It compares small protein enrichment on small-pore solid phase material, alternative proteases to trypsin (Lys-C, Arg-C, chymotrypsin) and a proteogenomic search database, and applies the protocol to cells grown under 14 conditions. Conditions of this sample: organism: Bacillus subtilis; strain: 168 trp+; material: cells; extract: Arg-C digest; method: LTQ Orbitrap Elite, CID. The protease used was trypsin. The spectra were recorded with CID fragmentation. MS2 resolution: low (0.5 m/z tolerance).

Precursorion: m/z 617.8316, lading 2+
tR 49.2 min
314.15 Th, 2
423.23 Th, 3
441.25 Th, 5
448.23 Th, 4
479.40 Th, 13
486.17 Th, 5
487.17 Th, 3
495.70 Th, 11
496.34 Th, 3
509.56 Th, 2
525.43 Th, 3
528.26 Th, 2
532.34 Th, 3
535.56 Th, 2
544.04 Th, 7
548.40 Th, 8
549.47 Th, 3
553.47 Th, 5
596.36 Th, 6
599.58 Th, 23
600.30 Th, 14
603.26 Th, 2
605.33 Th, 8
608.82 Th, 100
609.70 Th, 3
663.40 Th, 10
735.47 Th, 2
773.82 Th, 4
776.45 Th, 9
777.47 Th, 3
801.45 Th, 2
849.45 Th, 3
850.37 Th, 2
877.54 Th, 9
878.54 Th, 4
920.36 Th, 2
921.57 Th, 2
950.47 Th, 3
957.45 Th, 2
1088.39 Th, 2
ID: EDLTLDTAKTK
Conf.: 99%
Modifications: none
Formula: C52H91N13O21
Monoisotopic mass: 1233.6452 Da
Error: +2.8 ppm
Matched intensity: 56%
Bond coverage: 6 of 10
Order taken from the database: T7-K11
Peak identities:
precursor-H2O^2 608.82
y9^2 495.70
y6 663.40
y7 776.45
y8 877.54
y5 548.40
y10^2 553.47
b4-H2O 441.25
y8 13C 878.54
y7 13C 777.47
y5 13C 549.47